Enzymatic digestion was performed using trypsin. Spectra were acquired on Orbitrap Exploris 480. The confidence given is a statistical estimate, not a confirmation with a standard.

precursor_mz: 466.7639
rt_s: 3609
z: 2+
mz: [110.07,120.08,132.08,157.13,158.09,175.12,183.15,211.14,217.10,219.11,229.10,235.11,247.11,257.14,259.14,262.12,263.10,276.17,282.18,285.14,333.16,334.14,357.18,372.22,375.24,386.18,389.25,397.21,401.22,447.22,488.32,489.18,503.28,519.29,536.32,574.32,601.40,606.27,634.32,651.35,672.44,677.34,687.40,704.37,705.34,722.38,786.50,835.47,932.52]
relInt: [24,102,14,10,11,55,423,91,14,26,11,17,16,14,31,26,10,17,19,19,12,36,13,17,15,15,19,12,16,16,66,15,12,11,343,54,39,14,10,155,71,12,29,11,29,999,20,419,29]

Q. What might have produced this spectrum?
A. PIADFLTR (0.99)

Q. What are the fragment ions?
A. 120.08 imm(F), 158.09 y1-17, 175.12 y1, 183.15 a2, 211.14 b2, 235.11 internal DF-28, 259.14 y2-17, 263.10 internal DF, 276.17 y2, 282.18 b3, 334.14 internal ADF, 372.22 y3-17, 389.25 y3, 397.21 b4, 447.22 internal IADF, 519.29 y4-17, 536.32 y4, 634.32 y5-17, 651.35 y5, 704.37 y6-18, 722.38 y6, 835.47 y7, 932.52 precursor

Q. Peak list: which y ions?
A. y1, y2, y3, y4, y5, y6 and y7.